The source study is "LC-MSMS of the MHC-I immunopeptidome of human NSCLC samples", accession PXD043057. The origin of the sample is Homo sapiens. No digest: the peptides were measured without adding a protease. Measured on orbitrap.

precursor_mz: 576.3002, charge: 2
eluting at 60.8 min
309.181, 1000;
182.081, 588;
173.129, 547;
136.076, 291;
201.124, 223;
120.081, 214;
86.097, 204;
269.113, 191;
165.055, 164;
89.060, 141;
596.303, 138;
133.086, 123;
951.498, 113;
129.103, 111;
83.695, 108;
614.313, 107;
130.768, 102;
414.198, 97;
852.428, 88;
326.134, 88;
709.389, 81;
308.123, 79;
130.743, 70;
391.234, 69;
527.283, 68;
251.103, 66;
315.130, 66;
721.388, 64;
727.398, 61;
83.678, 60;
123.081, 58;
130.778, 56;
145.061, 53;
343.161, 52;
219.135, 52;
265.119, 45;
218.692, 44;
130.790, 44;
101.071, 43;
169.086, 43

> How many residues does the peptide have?
It has 11 residues.

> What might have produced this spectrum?
1. TVADQVLVGSY, probability 99%

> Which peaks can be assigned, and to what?
86.097 immonium L/I; 101.071 immonium Q; 136.076 immonium Y; 145.061 internal GS; 173.129 a2+; 182.081 y1+; 201.124 b2+; 251.103 y2-H2O+; 269.113 y2+; 308.123 y3-H2O+; 315.130 internal ADQ; 326.134 y3+; 343.161 internal DQV; 414.198 internal VADQ; 596.303 b6-H2O+; 614.313 b6+; 709.389 b7-H2O+; 727.398 b7+

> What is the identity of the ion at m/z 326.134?
Ion: y3+. m/z: 326.134. Corresponds to the last 3 residues (GSY), charge 1+.

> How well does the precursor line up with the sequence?
The m/z calculates to 576.3008, so the error is -1.0 ppm.

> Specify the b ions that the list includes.
b2, b6 and b7.

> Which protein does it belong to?
Eukaryotic translation initiation factor 6 (EIF6, P56537), residues 141 to 151.